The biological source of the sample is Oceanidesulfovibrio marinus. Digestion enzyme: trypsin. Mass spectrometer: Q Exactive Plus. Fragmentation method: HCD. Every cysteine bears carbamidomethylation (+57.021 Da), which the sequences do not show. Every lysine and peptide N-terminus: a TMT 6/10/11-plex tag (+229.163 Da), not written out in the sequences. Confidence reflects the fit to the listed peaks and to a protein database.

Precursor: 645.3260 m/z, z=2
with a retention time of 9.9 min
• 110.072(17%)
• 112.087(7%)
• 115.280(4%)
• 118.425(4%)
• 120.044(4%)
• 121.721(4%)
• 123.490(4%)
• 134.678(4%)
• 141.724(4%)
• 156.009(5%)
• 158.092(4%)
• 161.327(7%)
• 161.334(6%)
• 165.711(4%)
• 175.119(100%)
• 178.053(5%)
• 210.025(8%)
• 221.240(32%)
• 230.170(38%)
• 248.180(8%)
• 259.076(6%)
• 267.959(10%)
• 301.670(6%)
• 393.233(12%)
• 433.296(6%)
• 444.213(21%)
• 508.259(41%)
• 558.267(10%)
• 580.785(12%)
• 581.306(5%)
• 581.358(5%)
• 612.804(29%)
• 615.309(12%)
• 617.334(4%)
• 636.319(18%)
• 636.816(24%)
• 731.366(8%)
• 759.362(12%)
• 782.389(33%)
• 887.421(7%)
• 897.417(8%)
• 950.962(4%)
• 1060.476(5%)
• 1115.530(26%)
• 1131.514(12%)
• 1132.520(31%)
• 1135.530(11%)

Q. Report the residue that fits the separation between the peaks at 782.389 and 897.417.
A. The difference is 115.028, which corresponds to aspartate (D), residue mass 115.027.

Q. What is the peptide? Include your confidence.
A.
- YDGGHQLDR	very likely, 95%

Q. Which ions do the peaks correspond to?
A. imm H (110.072); imm R-NH3 (112.087); y1-NH3 (158.092); y1 (175.119); tag ion (230.170); b1 (393.233); b6++ (444.213); b2 (508.259); b8++ (558.267); precursor-H2O++ (636.319); precursor-NH3++ (636.816); a5 (731.366); b5 (759.362); y7 (782.389); b6 (887.421); y8 (897.417); b8 (1115.530)

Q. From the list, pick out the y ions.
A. y1, y7 and y8.